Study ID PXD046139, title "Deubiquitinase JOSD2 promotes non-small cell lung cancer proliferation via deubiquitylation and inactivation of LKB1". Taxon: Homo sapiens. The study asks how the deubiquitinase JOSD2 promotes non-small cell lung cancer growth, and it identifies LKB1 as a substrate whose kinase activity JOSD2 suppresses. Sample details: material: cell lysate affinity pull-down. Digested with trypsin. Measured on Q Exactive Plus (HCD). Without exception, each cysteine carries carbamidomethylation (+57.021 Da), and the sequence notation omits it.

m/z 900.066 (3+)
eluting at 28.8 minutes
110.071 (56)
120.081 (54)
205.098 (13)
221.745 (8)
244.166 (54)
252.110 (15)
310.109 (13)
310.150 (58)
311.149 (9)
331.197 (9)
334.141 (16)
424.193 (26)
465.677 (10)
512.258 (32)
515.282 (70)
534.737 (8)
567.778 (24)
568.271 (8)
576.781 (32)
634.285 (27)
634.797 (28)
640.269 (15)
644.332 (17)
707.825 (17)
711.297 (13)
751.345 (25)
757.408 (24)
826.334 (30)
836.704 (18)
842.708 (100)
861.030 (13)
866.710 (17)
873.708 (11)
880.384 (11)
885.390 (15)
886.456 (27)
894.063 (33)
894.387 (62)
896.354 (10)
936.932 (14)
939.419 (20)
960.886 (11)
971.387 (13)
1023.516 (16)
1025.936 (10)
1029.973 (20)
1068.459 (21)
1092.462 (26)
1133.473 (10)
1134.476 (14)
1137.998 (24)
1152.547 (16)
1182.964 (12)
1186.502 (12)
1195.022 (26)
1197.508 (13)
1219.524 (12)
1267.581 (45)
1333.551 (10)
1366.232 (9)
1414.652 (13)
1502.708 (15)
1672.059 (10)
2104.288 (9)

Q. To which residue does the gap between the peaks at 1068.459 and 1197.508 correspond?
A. The residue matching the gap of 129.049 is glutamate (E), residue mass 129.043.

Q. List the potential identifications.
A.
#1 TAHNSEADLEESFN[+0.9840]EHELEPSSPK (firm, 99%)

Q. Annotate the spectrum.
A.
immonium H: 110.071
immonium F: 120.081
y2: 244.166
int(HN): 252.110
b3: 310.150
y3: 331.197
b4: 424.193
y9^2+: 512.258
y5: 515.282
b10^2+: 534.737
y10-H2O^2+: 567.778
y10-NH3^2+: 568.271
y10^2+: 576.781
y11^2+: 634.285
b6: 640.269
y6: 644.332
y12^2+: 707.825
b7: 711.297
y13^2+: 751.345
y7: 757.408
b8: 826.334
y22^3+: 842.708
y15^2+: 880.384
y8: 886.456
parent-H2O^3+: 894.063
parent-NH3^3+: 894.387
y16^2+: 936.932
b9: 939.419
b17^2+: 971.387
y9: 1023.516
y18^2+: 1029.973
b10: 1068.459
b19^2+: 1092.462
y20^2+: 1137.998
y10: 1152.547
y21-NH3^2+: 1186.502
y21^2+: 1195.022
b11: 1197.508
y11: 1267.581
y12: 1414.652